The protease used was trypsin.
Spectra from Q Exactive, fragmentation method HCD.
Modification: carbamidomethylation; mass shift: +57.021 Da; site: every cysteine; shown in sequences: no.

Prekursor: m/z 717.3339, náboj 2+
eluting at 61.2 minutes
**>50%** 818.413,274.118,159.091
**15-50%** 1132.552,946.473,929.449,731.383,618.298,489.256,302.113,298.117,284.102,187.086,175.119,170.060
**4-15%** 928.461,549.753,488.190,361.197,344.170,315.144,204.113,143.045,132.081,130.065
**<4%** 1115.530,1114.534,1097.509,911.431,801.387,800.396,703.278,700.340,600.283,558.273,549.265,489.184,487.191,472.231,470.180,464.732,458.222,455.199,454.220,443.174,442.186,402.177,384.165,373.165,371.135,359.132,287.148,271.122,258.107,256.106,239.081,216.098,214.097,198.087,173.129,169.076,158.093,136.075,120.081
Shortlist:
  DWWQSIEQWR	near certain, 99%
Mods: none | Formula: C67H88N18O18 | Intensity explained: 79% | Backbone bonds with an ion: 8 of 9 | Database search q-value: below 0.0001 | Precursor neutral mass: 1432.653 Da | Residues the ladder does not order: D1-W2
Fragment assignments: y1 175.119, y2 361.197, y3 489.256, y4 618.298, y5 731.383, y6 818.413, y7 946.473, y8 1132.552, b2 302.113, b3 488.190, b5 703.278, y1-NH3 158.093, y2-NH3 344.170, y3-NH3 472.231, y4-H2O 600.283, y6-H2O 800.396, y6-NH3 801.387, y7-H2O 928.461, y7-NH3 929.449, y7-H2O++ 464.732, y8-H2O 1114.534, y8-NH3 1115.530, b2-H2O 284.102, b3-H2O 470.180, a2 274.118, int(QS-H2O) 198.087, int(QS) 216.098, int(EQ) 258.107, int(WQ-CO) 287.148, int(WQ) 315.144, int(WW) 373.165, int(WQS-H2O) 384.165, int(WQS) 402.177, int(QSIE) 458.222, Imm-W 159.091